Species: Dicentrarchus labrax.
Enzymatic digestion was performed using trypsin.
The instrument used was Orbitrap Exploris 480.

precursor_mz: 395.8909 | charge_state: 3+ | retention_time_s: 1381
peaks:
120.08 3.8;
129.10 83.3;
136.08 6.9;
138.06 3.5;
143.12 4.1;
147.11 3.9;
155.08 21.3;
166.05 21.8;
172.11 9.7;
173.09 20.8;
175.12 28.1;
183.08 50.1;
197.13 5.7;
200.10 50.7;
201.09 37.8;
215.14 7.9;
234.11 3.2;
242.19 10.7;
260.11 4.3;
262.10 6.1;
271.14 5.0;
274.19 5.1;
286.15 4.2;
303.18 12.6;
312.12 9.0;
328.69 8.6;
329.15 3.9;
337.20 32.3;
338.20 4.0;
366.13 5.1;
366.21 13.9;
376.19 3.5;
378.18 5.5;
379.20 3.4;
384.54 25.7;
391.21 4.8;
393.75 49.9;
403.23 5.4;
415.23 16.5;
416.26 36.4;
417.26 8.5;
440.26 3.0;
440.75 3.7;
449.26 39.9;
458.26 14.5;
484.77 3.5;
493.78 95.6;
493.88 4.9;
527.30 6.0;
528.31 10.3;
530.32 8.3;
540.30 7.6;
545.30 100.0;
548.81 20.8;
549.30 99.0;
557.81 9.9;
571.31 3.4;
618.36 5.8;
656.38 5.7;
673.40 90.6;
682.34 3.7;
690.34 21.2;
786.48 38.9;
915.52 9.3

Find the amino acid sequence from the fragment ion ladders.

For precursor m/z 395.8909 and charge 3+: neutral mass 1184.651 Da.

We read the y series from the C-terminus, starting from water plus a proton (19.018):
y1 175.12: +156.10 = R
y2 303.18: +128.06 = Q
y3 416.26: +113.08 = L/I
y4 545.30: +129.04 = E
y5 673.40: +128.10 = K
y6 786.48: +113.08 = L/I
y7 915.52: +129.04 = E
What remains between the final y ion and the whole peptide (MH+)? 270.14 = tentatively N + R, order unknown

Starting from a proton (1.007), the b series reads from the N-terminus:
b2 200.10: +199.09 = tentatively A + Q, order unknown
b3 271.14: +71.04 = A

What the steps support is [gap 199.09]AELKELQR; they leave the rest open. I and L are not distinguished.

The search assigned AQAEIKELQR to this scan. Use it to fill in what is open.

199.09 Da is AQ, whose residues add up to 199.096.
Its calculated mass is 1184.651 Da, and the precursor gives 1184.651.

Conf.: almost certain, 99%
Marked peaks: 172.11 = a2, 173.09 = internal-AE-CO, 175.12 = y1, 183.08 = b2-NH3, 200.10 = b2, 201.09 = internal-AE, 242.19 = internal-IK, 271.14 = b3, 286.15 = y2-NH3, 303.18 = y2, 328.69 = y5-NH3²⁺, 329.15 = internal-QAE, 337.20 = y5²⁺, 393.75 = y6²⁺, 416.26 = y3, 449.26 = y7-H2O²⁺, 458.26 = y7²⁺, 484.77 = y8-H2O²⁺, 493.78 = y8²⁺, 527.30 = y4-H2O, 545.30 = y4, 548.81 = y9-H2O²⁺, 549.30 = y9-NH3²⁺, 557.81 = y9²⁺, 656.38 = y5-NH3, 673.40 = y5, 786.48 = y6, 915.52 = y7